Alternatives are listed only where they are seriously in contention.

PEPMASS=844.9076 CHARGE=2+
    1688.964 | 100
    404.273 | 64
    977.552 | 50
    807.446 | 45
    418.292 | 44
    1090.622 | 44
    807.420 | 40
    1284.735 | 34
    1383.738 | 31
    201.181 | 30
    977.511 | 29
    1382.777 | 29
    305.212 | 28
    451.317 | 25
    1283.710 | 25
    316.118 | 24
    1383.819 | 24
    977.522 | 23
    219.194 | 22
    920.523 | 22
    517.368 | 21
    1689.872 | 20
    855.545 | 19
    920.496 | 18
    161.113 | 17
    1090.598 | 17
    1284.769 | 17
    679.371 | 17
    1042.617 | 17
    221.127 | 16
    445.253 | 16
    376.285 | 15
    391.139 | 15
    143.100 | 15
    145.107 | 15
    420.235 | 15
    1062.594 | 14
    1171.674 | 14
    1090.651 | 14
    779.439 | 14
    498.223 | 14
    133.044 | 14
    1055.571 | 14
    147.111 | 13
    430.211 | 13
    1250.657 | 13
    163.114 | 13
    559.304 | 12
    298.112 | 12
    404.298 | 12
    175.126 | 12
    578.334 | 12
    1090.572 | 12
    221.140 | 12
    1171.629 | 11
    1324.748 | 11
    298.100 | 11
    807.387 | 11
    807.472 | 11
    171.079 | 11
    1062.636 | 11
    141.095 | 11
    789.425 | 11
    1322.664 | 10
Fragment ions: 418.292 is b1 +(itraq8)-I; 578.334 is b2 +C(cam); 679.371 is b3 +T; 807.446 is b4 +Q; 920.523 is b5 +I; 977.552 is b6 +G; 1090.622 is b7 +L; 1250.657 is b8 +C(cam); 789.425 is b4-H2O; 779.439 is a4; 1062.636 is a7; 133.044 is imm(C(cam)); 305.212 is tag ion
Peptide call: (itraq8)-IC(cam)TQIGLC(cam)TFDG
Chance of being right: 99%
Error: -12.4 ppm
Share of listed intensity explained: 24%
Backbone bonds with an ion: 8 of 11
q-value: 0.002
Protein's organism: Arachis hypogaea
Neutral mass: 1687.801 Da
Termini: one end was not made by the enzyme

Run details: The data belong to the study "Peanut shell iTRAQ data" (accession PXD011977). Taxon: Arachis hypogaea. Sample details: run type: fraction series; material: shell; extract: high-pH reversed-phase peptide fraction; itraq channels: mixed treatment conditions. The digest was prepared with trypsin. Data acquired on TripleTOF 5600.